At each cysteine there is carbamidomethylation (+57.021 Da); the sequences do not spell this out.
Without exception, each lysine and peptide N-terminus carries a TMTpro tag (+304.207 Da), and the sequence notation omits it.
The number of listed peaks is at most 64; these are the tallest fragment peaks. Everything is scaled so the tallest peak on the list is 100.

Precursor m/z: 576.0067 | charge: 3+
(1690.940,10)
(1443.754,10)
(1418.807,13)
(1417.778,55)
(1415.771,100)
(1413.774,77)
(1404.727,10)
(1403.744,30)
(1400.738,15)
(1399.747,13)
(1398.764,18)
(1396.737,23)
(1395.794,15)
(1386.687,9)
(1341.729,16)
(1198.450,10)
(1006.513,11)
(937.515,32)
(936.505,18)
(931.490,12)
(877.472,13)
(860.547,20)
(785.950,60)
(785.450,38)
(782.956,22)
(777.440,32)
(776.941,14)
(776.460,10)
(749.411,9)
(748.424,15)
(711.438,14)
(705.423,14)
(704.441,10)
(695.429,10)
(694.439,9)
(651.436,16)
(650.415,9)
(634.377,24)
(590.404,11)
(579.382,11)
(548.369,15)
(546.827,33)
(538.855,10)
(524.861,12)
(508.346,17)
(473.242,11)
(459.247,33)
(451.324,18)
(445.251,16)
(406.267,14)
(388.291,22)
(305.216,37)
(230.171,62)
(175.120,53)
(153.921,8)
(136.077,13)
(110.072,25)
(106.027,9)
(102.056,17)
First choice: TLDNEELKR, probability 0.90
Formula: C62[13C]14H130N16[15N]4O24 | Calculated mass: 1724.9918 Da | Precursor mass error: +3.7 ppm | Bonds covered: 6 of 8 | Protein match: Microtubule-associated tumor suppressor candidate 2 homolog (Mtus2, Q3UHD3) | Residues: 164-172
Assignments:
175.12: y(1) +R
546.83: y(6)++
406.27: b(1) +T
634.38: b(3) +LD
748.42: b(4) +N
877.47: b(5) +E
1006.51: b(6) +E
776.46: b(8)++ +LK
590.40: y(2)-NH3
102.06: immonium E
305.22: tag ion

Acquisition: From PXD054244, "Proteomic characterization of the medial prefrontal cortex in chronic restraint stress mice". Species sampled: Mus musculus. Digestion of the proteins employed trypsin. The spectra were recorded on Orbitrap Fusion Lumos.